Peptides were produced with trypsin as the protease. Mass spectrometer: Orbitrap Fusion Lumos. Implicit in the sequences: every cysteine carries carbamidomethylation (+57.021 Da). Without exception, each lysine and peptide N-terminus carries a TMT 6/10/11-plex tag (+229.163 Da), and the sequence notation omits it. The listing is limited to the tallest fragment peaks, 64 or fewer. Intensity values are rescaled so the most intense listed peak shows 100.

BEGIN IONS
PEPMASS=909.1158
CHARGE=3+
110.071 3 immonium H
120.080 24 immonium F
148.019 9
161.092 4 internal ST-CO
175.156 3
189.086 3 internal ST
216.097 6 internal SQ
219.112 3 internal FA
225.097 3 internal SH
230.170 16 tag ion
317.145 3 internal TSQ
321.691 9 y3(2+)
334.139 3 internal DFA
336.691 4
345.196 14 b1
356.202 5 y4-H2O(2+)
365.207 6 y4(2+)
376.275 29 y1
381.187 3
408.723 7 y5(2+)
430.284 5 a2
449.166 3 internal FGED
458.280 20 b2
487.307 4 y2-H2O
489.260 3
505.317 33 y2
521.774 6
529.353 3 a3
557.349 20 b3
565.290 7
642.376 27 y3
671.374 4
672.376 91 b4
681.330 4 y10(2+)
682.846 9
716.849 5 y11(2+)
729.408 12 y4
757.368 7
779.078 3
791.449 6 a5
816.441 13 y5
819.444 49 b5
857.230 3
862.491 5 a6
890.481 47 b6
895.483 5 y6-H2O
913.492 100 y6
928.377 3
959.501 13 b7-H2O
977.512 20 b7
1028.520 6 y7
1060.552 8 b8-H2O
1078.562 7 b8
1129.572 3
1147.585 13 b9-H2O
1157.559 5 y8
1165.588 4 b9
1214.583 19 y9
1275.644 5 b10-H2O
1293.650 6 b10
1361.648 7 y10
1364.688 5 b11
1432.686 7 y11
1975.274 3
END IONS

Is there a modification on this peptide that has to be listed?
No modifications to list.

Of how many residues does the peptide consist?
Its length is 21 residues.

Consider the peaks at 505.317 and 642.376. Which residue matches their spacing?
The difference is 137.059, which corresponds to histidine (H), residue mass 137.059.

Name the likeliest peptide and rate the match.
DLVDFASTSQAFGEDPSSHEK (confidence 99%)

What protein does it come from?
Calmin (Clmn, Q8C5W0), residues 579 to 599.

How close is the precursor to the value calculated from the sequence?
m/z calculated: 909.1168. Resulting error: -1.1 ppm.

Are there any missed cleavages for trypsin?
No, none.

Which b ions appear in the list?
b1, b2, b3, b4, b5, b6, b7, b8, b9, b10 and b11.